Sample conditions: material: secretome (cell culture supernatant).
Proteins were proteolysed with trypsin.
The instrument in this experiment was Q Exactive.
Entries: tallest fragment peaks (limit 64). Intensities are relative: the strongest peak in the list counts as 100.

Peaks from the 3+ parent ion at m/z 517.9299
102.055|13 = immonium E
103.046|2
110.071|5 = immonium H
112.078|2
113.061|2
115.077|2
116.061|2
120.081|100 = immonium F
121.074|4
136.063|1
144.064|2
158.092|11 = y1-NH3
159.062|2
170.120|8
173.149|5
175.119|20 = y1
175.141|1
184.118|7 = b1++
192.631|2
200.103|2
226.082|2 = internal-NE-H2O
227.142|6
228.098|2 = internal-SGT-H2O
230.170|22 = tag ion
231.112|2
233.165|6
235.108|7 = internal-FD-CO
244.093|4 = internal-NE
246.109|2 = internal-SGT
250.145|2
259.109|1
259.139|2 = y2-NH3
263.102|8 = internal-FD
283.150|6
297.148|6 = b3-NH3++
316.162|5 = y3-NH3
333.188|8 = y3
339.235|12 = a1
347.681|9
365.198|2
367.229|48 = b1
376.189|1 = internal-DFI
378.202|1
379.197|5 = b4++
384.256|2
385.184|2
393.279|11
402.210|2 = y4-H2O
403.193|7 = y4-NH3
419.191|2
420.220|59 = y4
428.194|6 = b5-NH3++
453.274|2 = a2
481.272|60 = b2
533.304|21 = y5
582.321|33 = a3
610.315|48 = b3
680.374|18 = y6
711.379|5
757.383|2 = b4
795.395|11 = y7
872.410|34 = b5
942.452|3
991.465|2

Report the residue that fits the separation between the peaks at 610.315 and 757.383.
Difference 147.068, in line with phenylalanine (F) (residue mass 147.068).

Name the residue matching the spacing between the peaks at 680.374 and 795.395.
The peaks are 115.021 apart, matching aspartate (D) with residue mass 115.027.

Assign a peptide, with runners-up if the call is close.
[TMT6plex]-HNEFDFISGTR, probability 0.99

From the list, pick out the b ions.
b1, b2, b3, b4 and b5.